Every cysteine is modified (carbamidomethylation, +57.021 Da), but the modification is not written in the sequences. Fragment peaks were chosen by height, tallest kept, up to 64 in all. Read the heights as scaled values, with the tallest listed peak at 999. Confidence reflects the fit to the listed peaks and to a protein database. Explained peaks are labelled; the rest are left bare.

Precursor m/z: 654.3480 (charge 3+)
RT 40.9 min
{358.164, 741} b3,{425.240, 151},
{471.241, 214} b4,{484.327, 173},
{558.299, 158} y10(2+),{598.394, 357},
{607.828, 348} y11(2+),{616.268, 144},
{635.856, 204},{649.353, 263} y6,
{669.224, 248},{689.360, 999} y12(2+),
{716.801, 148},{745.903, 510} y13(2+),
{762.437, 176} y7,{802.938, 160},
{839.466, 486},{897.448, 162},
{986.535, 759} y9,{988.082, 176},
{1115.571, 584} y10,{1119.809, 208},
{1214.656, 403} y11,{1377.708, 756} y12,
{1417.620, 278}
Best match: LDELIYVESHLSNLSTK
Certainty: 99%
Alternative assignments: none in contention
PTMs: none; Molecular formula: C87H141N21O30; Theoretical neutral mass: 1960.0153 Da; Mass error: +3.5 ppm; Matched intensity: 67%; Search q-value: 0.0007; Protein's organism: Arabidopsis thaliana; Precursor neutral mass: 1960.022 Da

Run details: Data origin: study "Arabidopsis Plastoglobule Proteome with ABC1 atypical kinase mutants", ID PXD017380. Biological source: Arabidopsis thaliana. Conditions of this sample: strain: Col-0; time: 2.5 weeks growth; medium: soil, 16 hour photoperiod. Cleavage enzyme: trypsin. The experiment used Q Exactive as its mass spectrometer.